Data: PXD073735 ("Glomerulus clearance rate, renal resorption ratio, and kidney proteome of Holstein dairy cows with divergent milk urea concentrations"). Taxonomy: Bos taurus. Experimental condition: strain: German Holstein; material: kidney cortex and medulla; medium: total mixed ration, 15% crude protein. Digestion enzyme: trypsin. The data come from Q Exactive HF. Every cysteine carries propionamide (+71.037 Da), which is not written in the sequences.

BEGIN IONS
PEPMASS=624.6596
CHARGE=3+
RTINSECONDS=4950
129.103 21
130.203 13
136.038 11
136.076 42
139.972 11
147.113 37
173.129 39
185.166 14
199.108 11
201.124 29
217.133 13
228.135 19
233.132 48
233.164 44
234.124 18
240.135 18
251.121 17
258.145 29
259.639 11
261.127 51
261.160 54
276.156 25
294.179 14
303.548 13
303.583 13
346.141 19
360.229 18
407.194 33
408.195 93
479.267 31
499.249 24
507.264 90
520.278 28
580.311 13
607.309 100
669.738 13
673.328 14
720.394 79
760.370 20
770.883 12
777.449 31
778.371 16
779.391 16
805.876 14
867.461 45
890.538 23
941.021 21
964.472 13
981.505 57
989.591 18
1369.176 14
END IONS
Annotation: y1 +K 147.113 | y2 +E 276.156 | y3 +M 407.194 | y4 +L 520.278 | y5 +S 607.309 | y6 +L 720.394 | y7 +F 867.461 | y8 +N 981.505 | b2 +M(+15.99)I 261.127 | b3 +F 408.195 | b4 +V 507.264 | b7 +PSS 778.371 | y1-H2O 129.103 | y2-H2O 258.145 | y8-NH3 964.472 | b6-H2O 673.328 | b7-H2O 760.370 | a2 233.132 | a4 479.267 | internal SL-CO 173.129 | internal SL 201.124 | internal LN 228.135 | internal IF-CO 233.164 | internal IF 261.160 | internal IFV 360.229 | internal PSSLN 499.249
Match: M(+15.99)IFVPSSLNFLSLMEK (99%)
Modified residues: oxidation on M1 | Formula: C86H138N18O24S2 | Matched intensity: 72% | Backbone bonds with an ion: 12 of 15 | From protein: Estradiol 17-beta-dehydrogenase 11 (HSD17B11, Q2KIS5) | Residues: 272-287 | Order taken from the database: M1-I2, P5-S7